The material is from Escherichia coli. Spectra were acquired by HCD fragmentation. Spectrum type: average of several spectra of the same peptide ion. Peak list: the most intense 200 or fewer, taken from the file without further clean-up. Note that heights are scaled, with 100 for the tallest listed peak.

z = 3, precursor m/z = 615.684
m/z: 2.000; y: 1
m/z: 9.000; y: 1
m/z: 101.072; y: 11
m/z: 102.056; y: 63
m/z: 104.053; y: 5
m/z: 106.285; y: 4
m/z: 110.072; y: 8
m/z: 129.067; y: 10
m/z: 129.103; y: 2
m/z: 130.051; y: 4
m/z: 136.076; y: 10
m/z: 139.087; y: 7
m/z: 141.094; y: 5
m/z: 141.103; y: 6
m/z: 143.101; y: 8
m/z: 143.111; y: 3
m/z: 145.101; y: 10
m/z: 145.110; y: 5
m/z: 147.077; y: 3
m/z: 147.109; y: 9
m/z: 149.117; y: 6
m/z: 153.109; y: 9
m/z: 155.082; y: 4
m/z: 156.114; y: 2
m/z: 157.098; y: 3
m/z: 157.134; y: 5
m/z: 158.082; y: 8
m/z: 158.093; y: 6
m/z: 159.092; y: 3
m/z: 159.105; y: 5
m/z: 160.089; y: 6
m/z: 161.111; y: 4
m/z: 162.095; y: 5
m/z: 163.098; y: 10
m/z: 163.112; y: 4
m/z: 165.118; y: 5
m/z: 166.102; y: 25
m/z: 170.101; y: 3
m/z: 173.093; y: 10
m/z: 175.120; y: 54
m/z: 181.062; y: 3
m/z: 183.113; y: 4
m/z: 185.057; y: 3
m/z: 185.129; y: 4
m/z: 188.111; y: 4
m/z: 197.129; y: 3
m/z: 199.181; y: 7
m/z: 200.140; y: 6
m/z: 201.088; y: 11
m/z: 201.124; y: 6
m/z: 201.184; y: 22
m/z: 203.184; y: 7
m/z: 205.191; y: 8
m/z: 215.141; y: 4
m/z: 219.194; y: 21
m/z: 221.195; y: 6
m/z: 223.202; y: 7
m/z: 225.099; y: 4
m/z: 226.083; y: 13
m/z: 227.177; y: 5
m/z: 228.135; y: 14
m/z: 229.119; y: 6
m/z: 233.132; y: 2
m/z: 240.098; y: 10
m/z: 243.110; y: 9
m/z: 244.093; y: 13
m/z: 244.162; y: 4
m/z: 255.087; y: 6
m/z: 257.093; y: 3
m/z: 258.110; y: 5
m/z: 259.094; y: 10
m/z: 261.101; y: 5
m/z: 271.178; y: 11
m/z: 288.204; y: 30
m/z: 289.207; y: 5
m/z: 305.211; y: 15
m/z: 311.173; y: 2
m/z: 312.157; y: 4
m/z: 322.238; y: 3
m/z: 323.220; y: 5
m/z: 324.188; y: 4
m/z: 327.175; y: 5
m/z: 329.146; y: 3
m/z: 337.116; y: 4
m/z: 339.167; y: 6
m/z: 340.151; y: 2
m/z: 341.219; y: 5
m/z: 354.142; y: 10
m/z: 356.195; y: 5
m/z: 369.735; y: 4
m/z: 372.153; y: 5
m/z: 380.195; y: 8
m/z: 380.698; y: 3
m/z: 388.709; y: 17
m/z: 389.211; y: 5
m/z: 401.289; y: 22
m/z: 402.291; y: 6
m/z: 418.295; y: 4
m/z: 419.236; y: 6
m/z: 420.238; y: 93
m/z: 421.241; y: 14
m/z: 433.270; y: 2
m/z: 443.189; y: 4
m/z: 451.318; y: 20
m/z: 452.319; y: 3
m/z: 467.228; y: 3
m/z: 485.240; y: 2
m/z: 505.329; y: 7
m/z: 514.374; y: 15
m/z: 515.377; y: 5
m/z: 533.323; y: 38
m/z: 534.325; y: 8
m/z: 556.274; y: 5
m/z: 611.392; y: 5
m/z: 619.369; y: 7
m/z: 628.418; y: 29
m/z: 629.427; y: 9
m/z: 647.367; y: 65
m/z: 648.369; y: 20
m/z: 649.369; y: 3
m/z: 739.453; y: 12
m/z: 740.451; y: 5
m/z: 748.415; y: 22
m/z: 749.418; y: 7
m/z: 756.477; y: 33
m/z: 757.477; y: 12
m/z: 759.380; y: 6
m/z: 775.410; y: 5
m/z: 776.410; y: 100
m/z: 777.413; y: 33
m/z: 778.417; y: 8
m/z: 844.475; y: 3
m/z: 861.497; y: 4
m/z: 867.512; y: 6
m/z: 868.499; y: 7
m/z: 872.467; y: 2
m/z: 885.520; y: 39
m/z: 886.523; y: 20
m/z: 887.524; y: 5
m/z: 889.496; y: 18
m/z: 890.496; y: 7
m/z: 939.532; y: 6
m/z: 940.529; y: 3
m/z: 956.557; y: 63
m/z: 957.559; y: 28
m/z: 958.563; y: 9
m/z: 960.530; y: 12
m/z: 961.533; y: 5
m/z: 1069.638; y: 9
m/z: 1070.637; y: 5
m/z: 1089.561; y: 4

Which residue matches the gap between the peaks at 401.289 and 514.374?
The observed gap, 113.085, agrees with the residue mass of leucine or isoleucine (L/I), 113.084.

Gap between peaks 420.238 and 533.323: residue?
The peaks are 113.085 apart, matching leucine or isoleucine (L/I) with residue mass 113.084.

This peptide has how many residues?
The peptide has 13 residues.

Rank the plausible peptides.
(itraq8)-DLNELAEQNLILR
Match probability: 0.99
Other contenders: none found

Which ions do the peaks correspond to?
101.072 is immonium Q, 102.056 is immonium E, 157.134 is int(LA-CO), 158.093 is y1-NH3, 173.093 is int(AE-CO), 175.120 is y1, 185.129 is int(LA), 199.181 is int(LI-CO), 200.140 is int(LN-CO), 201.088 is int(AE), 226.083 is int(NE-H2O), 227.177 is int(LI), 228.135 is int(LN), 240.098 is int(EQ-H2O), 243.110 is int(QN), 244.093 is int(NE), 258.110 is int(EQ), 271.178 is y2-NH3, 288.204 is y2, 289.207 is y2 M+1, 305.211 is tag ion, 329.146 is int(AEQ), 341.219 is int(NLI), 354.142 is int(EQN-H2O), 356.195 is int(QNL), 372.153 is int(EQN), 401.289 is y3, 402.291 is y3 M+1, 420.238 is b1, 421.241 is b1 M+1, 443.189 is int(AEQN), 485.240 is int(EQNL), 505.329 is a2, 514.374 is y4, 515.377 is y4 M+1, 533.323 is b2, 534.325 is b2 M+1, 611.392 is y5-NH3, 619.369 is a3, 628.418 is y5, 629.427 is y5 M+1, 647.367 is b3, 648.369 is b3 M+1, 649.369 is b3 M+2, 739.453 is y6-NH3, 740.451 is y6-NH3 M+1, 748.415 is a4, 749.418 is a4 M+1, 756.477 is y6, 757.477 is y6 M+1, 759.380 is b4-NH3, 776.410 is b4, 777.413 is b4 M+1, 778.417 is b4 M+2, 861.497 is a5, 867.512 is y7-H2O, 868.499 is y7-NH3, 872.467 is b5-NH3, 885.520 is y7, 886.523 is y7 M+1, 887.524 is y7 M+2, 889.496 is b5, 890.496 is b5 M+1, 939.532 is y8-NH3, 940.529 is y8-NH3 M+1, 956.557 is y8, 957.559 is y8 M+1, 958.563 is y8 M+2, 960.530 is b6, 961.533 is b6 M+1, 1069.638 is y9, 1070.637 is y9 M+1

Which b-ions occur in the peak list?
b1, b2, b3, b4, b5 and b6.

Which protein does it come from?
Glycerol-3-phosphate regulon repressor (glpR, P0ACL0), residues 39 to 51.

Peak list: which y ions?
y1, y2, y3, y4, y5, y6, y7, y8 and y9.